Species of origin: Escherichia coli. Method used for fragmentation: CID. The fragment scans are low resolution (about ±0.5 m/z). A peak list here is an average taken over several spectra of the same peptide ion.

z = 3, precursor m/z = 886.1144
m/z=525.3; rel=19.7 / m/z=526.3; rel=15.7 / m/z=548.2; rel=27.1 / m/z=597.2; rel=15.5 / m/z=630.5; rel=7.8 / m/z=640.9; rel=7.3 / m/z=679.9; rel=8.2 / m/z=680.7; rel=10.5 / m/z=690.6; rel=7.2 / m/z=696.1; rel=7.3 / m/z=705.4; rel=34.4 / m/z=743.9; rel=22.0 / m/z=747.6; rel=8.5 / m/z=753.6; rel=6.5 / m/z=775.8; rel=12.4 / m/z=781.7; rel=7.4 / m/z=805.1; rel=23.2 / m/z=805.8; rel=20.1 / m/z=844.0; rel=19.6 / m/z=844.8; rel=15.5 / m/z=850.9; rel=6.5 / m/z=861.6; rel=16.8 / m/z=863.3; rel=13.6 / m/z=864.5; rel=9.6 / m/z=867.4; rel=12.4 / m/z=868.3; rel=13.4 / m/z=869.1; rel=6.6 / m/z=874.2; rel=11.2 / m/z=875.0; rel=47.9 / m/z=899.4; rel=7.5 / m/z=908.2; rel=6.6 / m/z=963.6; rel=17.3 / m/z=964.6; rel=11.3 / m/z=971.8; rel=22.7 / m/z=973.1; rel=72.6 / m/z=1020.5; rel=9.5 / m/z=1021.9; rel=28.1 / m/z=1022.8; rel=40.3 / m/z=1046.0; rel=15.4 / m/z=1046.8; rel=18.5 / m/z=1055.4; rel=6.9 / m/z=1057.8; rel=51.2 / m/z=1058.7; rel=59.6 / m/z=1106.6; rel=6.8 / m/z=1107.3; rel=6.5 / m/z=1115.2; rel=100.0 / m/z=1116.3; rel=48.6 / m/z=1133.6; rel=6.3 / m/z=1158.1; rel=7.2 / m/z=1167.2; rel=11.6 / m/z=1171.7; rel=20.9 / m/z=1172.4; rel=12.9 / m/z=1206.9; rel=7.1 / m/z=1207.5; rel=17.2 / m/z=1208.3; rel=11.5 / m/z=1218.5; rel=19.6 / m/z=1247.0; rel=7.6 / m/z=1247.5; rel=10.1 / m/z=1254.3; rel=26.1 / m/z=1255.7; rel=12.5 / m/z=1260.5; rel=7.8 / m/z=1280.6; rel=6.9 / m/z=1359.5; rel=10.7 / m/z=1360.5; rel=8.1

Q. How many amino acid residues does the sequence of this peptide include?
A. It has 23 residues.

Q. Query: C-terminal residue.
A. It is lysine (K).

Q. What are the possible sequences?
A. QDAIDAVEQHGIVFIDEIDKIC[Carbamidomethyl]K (confidence 99%)

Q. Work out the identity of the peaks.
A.
525.3 b5-H2O
548.2 y4
597.2 b6-NH3
630.5 b12-H2O 2+
640.9 y10 2+
679.9 b13-H2O 2+
690.6 y11 2+
705.4 y18 3+
743.9 y19 3+
753.6 b14-H2O 2+
781.7 y20 3+
844.0 y14 2+
867.4 b16-H2O 2+
908.2 y15 2+
1020.5 y8
1021.9 y17 2+
1046.0 b19-H2O 2+
1055.4 b19 2+
1057.8 y18 2+
1115.2 y19 2+
1133.6 y9
1171.7 y20 2+
1207.5 y21 2+
1255.7 b22 2+ or y22-H2O 2+
1260.5 b12-NH3
1280.6 y10